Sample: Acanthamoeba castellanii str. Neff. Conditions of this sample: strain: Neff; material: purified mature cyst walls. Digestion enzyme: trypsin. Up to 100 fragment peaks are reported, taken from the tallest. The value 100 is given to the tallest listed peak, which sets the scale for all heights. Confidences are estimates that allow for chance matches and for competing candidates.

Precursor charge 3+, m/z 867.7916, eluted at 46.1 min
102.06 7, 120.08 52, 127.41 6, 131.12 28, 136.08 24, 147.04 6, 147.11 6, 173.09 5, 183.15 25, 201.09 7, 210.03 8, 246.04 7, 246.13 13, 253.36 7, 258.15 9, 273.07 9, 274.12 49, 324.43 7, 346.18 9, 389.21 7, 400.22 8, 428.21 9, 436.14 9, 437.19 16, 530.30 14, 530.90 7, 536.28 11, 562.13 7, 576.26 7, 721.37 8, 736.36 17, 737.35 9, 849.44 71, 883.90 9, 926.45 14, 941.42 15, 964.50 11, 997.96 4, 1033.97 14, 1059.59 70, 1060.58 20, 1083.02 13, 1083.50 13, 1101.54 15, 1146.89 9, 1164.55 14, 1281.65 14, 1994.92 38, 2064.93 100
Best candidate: AEGGLLEQQLLEFNPILEAFGNAK 90%
PTMs: none | Formula: C118H185N29O37 | Calculated monoisotopic mass: 2600.3486 Da | Mass error: +1.7 ppm | Matched intensity: 36% | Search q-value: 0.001 | Species: Acanthamoeba castellanii | Measured neutral mass: 2600.353 Da | Order taken from the database: A1-E2, G3-L5, L6-Q9, L10-E12, F13-N14, P15-I16, E18-A19, G21-A23
Fragment matches: y8 = 849.44 | y10 = 1059.59 | immonium F = 120.08 | y7 = 736.36 | y10^2 = 530.30 | b12 = 1281.65 | b9 = 926.45 | y5 = 536.28 | b5 = 428.21 | immonium E = 102.06 | b2 = 201.09 | y4 = 389.21 | y1 = 147.11 | a2 = 173.09